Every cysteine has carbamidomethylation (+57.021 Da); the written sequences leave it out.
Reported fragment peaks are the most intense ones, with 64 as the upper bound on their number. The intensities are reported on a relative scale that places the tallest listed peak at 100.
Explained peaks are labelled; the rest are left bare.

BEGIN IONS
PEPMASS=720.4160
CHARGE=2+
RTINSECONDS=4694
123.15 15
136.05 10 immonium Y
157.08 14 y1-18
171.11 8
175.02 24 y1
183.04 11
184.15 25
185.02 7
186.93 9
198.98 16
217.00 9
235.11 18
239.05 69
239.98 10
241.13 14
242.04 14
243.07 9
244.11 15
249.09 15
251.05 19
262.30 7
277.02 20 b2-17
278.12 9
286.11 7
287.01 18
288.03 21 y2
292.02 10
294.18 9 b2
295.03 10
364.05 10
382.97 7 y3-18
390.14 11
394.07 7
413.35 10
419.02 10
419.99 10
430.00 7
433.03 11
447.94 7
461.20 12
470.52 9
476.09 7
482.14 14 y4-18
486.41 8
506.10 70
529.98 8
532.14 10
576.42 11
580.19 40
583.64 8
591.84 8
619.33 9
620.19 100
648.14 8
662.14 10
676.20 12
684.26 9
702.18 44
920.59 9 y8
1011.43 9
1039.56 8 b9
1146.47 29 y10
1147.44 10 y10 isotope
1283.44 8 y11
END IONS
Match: RHPEYAVSVLLR (80%); alternatively other (20%)
Neutral mass: 1438.817 Da

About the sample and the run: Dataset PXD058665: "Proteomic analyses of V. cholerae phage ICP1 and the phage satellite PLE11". The study's record names Vibrio cholerae O1 biovar El Tor str. N16961 and Vibrio phage ICP1_2006_E. Protease used: trypsin. MS2 spectra: HCD, acquired on Orbitrap Fusion Lumos. Fragment tolerance: 0.5 m/z.